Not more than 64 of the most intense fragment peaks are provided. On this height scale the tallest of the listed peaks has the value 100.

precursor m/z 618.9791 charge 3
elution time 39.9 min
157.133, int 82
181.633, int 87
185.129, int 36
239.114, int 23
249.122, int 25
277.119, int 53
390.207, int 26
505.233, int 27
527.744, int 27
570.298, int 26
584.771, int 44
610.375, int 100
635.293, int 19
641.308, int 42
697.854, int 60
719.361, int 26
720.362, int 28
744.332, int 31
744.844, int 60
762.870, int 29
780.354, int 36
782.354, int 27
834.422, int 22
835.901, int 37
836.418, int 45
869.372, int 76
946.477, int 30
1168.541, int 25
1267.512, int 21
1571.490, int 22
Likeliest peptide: AIFEILNK(cam)SNYDTNR (prob. 90%)
Chemical formula: C81H127N23O27; Precursor mass error: -6.3 ppm; Backbone bonds with an ion: 9 of 14; From protein: V-type proton ATPase subunit a, vacuolar isoform (VPH1, P32563); Location: 318-332; Species: Saccharomyces cerevisiae; Measured neutral mass: 1853.915 Da
Fragment annotation: 390.207 -> y3 | 505.233 -> y4 | 782.354 -> y6 | 869.372 -> y7 | 527.744 -> y8++ | 1168.541 -> y9 | 584.771 -> y9++ | 641.308 -> y10++ | 697.854 -> y11++ | 835.901 -> y13++ | 185.129 -> b2 | 157.133 -> a2 | 249.122 -> int. FE-CO | 277.119 -> int. FE

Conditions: Taxon: Saccharomyces cerevisiae. Recorded for this sample: strain: BY4741; material: isolated vacuoles; genotype: vps35 deletion; time: stationary phase. The proteins had been digested by trypsin. Spectra were recorded on Orbitrap Eclipse using HCD fragmentation.